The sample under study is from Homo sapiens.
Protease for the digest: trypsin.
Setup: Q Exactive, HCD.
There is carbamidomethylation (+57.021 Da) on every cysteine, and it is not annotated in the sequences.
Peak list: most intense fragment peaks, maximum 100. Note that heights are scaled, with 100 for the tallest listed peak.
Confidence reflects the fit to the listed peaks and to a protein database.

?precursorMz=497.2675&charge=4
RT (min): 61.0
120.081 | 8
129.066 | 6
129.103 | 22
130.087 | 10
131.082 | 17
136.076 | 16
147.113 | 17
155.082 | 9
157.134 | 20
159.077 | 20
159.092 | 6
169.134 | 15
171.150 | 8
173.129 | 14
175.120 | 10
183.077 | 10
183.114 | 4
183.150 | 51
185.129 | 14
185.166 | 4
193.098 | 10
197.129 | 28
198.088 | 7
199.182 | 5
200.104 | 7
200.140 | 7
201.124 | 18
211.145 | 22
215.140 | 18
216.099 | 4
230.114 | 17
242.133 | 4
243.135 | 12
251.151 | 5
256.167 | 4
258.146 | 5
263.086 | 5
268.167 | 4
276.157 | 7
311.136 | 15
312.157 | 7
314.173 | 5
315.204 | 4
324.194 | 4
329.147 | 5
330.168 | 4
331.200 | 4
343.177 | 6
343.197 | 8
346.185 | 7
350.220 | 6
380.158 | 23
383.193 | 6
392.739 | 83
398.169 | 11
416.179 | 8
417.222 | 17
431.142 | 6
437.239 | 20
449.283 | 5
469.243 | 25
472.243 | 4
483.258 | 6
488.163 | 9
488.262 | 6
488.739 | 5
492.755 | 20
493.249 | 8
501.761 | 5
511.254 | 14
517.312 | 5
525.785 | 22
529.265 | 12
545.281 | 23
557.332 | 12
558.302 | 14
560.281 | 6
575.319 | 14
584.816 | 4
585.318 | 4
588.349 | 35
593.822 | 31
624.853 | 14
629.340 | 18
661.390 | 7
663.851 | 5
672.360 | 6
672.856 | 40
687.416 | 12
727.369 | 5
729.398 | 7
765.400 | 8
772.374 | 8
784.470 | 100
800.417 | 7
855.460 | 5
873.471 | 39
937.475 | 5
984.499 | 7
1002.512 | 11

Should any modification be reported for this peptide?
No modifications to list.

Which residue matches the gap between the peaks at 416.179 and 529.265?
For a gap of 113.086, the match is leucine or isoleucine (L/I), with residue mass 113.084.

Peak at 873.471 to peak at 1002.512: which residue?
Delta = 129.041; match: glutamate (E) (residue mass 129.043).

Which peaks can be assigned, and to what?
147.11  y1
276.16  y2
661.39  y5
331.20  y5²⁺
873.47  y7
437.24  y7²⁺
1002.51  y8
501.76  y8²⁺
558.30  y9²⁺
593.82  y10²⁺
629.34  y11²⁺
672.86  y12²⁺
729.40  y13²⁺
329.15  b3
416.18  b4
529.27  b5
800.42  b8
129.10  y1-H2O
130.09  y1-NH3
258.15  y2-H2O
855.46  y7-H2O
984.50  y8-H2O
493.25  y8-NH3²⁺
584.82  y10-H2O²⁺
663.85  y12-H2O²⁺
183.08  b2-H2O
311.14  b3-H2O
398.17  b4-H2O
511.25  b5-H2O
230.11  int(SAA)
256.17  int(AAI)
314.17  int(AIE)
343.20  int(ISAA)
727.37  int(PDKKEE)
585.32  y10-H2O²⁺ isotope

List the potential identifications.
EAQSLISAAIEPDKKEEK
ID confidence: almost certain, 99%

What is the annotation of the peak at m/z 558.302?
The peak at m/z 558.302 is assigned to y9²⁺, which represents the last 9 residues (IEPDKKEEK), charge 2+.

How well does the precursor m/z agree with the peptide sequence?
With a calculated m/z of 497.2652, the error comes to +4.6 ppm.